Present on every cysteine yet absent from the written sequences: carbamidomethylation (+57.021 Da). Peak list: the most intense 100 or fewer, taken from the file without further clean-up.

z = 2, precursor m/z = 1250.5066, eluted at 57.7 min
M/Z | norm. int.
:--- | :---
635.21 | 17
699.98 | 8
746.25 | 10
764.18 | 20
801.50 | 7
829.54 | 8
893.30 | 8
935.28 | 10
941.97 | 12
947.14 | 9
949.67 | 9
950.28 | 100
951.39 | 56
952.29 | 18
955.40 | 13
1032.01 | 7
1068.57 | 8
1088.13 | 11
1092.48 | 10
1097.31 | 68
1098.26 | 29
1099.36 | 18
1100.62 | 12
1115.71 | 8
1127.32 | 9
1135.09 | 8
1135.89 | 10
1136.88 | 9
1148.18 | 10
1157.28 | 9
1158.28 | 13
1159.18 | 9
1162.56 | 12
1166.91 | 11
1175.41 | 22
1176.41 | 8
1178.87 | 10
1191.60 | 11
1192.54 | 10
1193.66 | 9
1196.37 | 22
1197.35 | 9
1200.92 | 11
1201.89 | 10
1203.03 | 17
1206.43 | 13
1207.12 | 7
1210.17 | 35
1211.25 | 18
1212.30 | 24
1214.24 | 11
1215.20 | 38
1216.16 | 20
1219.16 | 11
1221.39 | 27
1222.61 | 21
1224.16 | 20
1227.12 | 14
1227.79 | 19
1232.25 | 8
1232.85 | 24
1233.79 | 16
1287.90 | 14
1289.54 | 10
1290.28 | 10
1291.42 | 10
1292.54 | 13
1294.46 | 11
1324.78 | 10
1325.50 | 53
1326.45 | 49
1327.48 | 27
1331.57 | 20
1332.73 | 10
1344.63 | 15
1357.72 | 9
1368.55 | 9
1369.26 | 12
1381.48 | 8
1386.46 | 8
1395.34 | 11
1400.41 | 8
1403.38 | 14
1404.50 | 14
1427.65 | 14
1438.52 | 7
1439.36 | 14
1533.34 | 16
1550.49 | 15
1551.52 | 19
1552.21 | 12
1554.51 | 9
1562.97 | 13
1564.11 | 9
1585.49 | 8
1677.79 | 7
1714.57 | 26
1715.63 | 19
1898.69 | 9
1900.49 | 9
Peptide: ASAAADDDDDDIDLFGEETEEEK (prob. 99%)
Theoretical neutral mass: 2498.9933 Da
Mass error: +2.2 ppm
Order not shown by the fragments: S2-A3, A4-D7, T19-K23
Explained peaks: 950.28 (y8), 1097.31 (y9), 951.39 (y8 isotope), 1325.50 (y11), 1326.45 (y11 isotope), 1215.20 (y22^2), 1098.26 (y9 isotope), 1175.41 (b12), 764.18 (y6), 635.21 (y5), 1550.49 (b15), 1403.38 (b14), 1404.50 (b14 isotope), 1135.89 (y20^2), 746.25 (y6-18), 1290.28 (b13), 1157.28 (b12-18), 1898.69 (y16), 947.14 (b10), 1176.41 (b12 isotope), 893.30 (y7), 1438.52 (y12)

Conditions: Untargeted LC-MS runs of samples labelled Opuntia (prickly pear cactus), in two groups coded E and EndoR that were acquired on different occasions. The protein sample was treated with trypsin for digestion. Fragmentation mode: CID. Fragment m/z values are accurate only to about 0.5.